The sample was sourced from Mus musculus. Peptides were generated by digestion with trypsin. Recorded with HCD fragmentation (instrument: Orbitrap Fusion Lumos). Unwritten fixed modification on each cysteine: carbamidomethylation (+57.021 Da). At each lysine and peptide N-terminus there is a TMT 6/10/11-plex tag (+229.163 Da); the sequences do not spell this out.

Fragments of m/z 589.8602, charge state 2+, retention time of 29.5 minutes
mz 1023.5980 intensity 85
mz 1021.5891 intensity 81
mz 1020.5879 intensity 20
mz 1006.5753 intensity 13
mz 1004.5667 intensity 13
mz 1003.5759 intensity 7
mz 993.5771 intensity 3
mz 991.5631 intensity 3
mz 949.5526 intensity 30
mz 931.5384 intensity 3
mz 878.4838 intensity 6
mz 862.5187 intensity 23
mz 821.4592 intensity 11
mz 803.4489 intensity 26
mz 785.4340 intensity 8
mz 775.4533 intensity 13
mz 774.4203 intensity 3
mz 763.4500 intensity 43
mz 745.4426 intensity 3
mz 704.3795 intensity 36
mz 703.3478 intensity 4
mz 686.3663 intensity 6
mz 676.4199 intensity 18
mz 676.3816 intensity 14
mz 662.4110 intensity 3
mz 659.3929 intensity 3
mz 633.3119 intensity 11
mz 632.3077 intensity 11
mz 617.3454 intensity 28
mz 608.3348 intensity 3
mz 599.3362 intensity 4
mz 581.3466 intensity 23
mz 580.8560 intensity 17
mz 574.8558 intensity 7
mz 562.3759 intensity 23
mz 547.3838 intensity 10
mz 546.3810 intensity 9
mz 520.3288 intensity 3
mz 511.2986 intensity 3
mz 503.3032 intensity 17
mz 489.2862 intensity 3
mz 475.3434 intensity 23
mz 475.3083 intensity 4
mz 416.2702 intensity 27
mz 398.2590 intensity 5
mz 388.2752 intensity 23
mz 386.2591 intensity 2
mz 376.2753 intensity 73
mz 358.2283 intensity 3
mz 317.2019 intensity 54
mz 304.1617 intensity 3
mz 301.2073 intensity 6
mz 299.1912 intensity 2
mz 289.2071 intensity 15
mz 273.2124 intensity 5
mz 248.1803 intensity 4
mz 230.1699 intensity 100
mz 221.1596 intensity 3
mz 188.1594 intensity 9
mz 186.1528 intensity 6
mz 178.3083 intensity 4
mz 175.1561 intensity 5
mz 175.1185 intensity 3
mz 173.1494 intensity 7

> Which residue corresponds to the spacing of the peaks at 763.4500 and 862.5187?
Gap of 99.0687 observed, consistent with residue mass 99.0684 for valine (V).

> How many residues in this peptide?
Number of residues: 7.

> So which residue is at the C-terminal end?
Lysine, K.

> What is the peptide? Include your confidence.
* SVSNSVK | confident

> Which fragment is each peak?
cleaved tag (230.17), a1 (289.21), b1 (317.20), y1 (376.28), a2 (388.28), b2-H2O (398.26), b2 (416.27), a3 (475.31), y2 (475.34), b3 (503.30), y3 (562.38), parent-H2O(2+) (580.86), parent-NH3(2+) (581.35), b4-H2O (599.34), b4 (617.35), y4-NH3 (659.39), a5 (676.38), y4 (676.42), b5-H2O (686.37), b5 (704.38), y5-H2O (745.44), y5 (763.45), a6 (775.45), b6-H2O (785.43), b6 (803.45), y6 (862.52)

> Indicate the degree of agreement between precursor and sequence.
The theoretical value, m/z 589.8609, yields a relative error of -1.2 ppm.

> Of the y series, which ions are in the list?
y1, y2, y3, y4, y5 and y6.